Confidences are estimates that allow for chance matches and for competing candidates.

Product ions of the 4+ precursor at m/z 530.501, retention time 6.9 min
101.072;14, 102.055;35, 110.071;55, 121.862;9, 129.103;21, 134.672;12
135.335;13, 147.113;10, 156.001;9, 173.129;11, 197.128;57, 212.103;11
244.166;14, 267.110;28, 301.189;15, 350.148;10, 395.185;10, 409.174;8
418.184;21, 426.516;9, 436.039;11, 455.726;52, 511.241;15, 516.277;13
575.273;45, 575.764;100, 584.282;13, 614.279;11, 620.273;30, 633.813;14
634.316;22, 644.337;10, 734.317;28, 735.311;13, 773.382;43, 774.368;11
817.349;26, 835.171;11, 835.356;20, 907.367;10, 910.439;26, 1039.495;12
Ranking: {"ELEHENTVQEHEQNTGPK": 0.99}
PTMs: none
Theoretical neutral mass: 2117.9614 Da
Matched intensity: 72%
Backbone bonds with an ion: 10 of 17
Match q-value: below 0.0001
Protein match: Translation initiation factor IF-2, mitochondrial (IFM1, P25038)
Order not shown by the fragments: E1-T7, N14-T15
Ion assignments: {"147.113": "y1+ +K", "244.166": "y2+ +P", "301.189": "y3+ +G", "516.277": "y5+ +NT", "644.337": "y6+ +Q", "773.382": "y7+ +E", "910.439": "y8+ +H", "455.726": "y8++", "1039.495": "y9+ +E", "584.282": "y10++ +Q", "633.813": "y11++ +V", "129.103": "y1-H2O+", "511.241": "y9-H2O++", "575.273": "y10-H2O++", "575.764": "y10-NH3++", "620.273": "b5-H2O+", "734.317": "b6-H2O+", "835.356": "b7-H2O+", "418.184": "b7-H2O++", "102.055": "a1+", "267.110": "internal EH", "101.072": "imm. Q", "110.071": "imm. H", "634.316": "y11++ 13C"}

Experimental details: Taxon: Saccharomyces cerevisiae. Experimental condition: material: mitochondria; genotype: wild type; method: Orbitrap Exploris 480, DDA positive mode. The proteins had been digested by trypsin. How were the ions fragmented? By HCD.